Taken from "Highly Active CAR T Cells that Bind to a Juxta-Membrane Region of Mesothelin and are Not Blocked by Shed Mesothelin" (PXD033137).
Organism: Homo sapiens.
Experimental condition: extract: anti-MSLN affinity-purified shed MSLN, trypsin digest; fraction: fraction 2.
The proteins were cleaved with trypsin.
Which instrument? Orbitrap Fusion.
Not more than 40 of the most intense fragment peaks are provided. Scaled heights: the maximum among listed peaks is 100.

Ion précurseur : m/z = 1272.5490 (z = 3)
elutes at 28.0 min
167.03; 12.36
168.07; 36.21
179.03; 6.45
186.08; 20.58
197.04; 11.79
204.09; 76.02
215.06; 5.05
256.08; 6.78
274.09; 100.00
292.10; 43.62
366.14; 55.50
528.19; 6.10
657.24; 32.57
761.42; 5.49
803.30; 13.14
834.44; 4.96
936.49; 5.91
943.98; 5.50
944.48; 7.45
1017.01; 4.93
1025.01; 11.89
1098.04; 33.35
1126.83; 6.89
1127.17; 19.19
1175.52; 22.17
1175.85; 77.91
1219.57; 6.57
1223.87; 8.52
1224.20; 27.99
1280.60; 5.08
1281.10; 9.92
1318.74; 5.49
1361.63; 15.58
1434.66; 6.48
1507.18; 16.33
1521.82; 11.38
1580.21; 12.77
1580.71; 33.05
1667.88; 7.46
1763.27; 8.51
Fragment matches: no ion series assigned
Proposed peptide: no reliable match
Observed mass: 3814.625 Da